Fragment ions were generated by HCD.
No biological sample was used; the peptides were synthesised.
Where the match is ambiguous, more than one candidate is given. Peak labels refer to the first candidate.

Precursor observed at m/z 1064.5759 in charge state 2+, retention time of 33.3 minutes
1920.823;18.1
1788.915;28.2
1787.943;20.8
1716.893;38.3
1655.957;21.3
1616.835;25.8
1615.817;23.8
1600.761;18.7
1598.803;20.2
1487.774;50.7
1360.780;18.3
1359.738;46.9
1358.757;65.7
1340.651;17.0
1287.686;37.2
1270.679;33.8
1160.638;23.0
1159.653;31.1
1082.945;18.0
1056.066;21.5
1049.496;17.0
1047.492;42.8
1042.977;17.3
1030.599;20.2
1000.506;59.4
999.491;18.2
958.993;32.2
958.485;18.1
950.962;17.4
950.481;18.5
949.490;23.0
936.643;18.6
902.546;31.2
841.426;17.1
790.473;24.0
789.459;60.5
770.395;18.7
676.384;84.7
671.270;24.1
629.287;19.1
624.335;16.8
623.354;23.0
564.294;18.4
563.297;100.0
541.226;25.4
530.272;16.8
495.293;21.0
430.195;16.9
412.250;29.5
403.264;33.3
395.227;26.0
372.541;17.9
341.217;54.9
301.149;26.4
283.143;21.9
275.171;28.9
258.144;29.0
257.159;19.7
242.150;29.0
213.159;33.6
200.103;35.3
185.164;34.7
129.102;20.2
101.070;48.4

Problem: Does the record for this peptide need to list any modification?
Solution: Affirmative: carbamidomethylation on C15.

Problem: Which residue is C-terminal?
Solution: That is lysine (K).

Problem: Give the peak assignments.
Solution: 275.17 = y2 +QK | 403.26 = y3 +K | 563.30 = y4 +C[Carbamidomethyl] | 676.38 = y5 +L | 789.46 = y6 +L | 902.55 = y7 +L | 1030.60 = y8 +Q | 1159.65 = y9 +E | 1287.69 = y10 +Q | 1358.76 = y11 +A | 1487.77 = y12 +E | 1615.82 = y13 +Q | 1716.89 = y14 +T | 1787.94 = y15 +A | 958.49 = y16²⁺ +Q | 213.16 = b2 +VL | 341.22 = b3 +Q | 412.25 = b4 +A | 770.40 = b7 +TQE | 841.43 = b8 +A | 129.10 = y1-H2O | 257.16 = y2-H2O | 258.14 = y2-NH3 | 1270.68 = y10-NH3 | 1598.80 = y13-NH3 | 949.49 = y16-H2O²⁺ | 395.23 = b4-NH3 | 495.29 = b5-H2O | 623.35 = b6-H2O | 624.34 = b6-NH3 | 185.16 = a2 | 1056.07 = p-NH3²⁺ | 200.10 = int QA | 242.15 = int LQ | 301.15 = int QAT | 530.27 = int LC[Carbamidomethyl]KQ | 101.07 = imm Q | 958.99 = y16²⁺ iso1

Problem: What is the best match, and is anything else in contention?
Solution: VLQATQEAQEQLLLC[Carbamidomethyl]KQK
Estimated confidence: firm

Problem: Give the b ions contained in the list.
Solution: b2, b3, b4, b7 and b8.

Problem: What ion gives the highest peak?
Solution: That peak, m/z 563.297, is y4: the last 4 residues (CKQK), charge 1+.

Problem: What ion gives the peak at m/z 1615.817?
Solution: The ion y13 accounts for m/z 1615.817: the last 13 residues (QEAQEQLLLCKQK), charge 1+.